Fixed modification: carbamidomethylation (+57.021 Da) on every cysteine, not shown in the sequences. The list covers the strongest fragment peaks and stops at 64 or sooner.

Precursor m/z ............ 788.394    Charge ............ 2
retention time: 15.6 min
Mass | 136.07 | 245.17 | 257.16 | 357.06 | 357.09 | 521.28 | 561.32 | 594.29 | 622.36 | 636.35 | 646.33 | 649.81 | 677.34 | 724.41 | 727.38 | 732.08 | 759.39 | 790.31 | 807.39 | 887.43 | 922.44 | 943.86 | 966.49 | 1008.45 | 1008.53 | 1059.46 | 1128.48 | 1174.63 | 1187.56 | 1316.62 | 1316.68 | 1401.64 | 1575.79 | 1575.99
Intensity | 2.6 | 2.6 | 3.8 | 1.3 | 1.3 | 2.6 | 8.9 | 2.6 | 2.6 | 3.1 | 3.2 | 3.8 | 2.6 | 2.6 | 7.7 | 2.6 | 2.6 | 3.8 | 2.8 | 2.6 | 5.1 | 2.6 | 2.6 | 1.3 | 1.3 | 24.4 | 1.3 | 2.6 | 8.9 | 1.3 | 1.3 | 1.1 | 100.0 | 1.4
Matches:
* FLQKHDMDLICR [high, 90%]
PTMs: only the fixed ones; Theoretical neutral mass: 1574.7698 Da; Matched intensity: 71%; Bond coverage: 5 of 11; Precursor neutral mass: 1574.773 Da
Explained peaks: y4+ (561.32), y6+ (807.39), y8+ (1059.46), y9+ (1187.56), y9++ (594.29), b11+ (1401.64), y10-NH3++ (649.81), b5-H2O+ (636.35), precursor+ (1575.79)

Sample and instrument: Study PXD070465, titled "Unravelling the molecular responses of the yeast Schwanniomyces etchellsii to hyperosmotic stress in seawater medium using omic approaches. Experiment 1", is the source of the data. Schwanniomyces etchellsii was grown in freshwater-based (YPD) or seawater-based (SW-YPD) medium and sampled at different growth stages. Proteomes were compared to find molecular features behind its halotolerance. Sample details: organism: Schwanniomyces etchellsii; strain: CECT 11406; material: yeast cells. The proteins had been digested by trypsin. Note that the instrument was TripleTOF 6600+.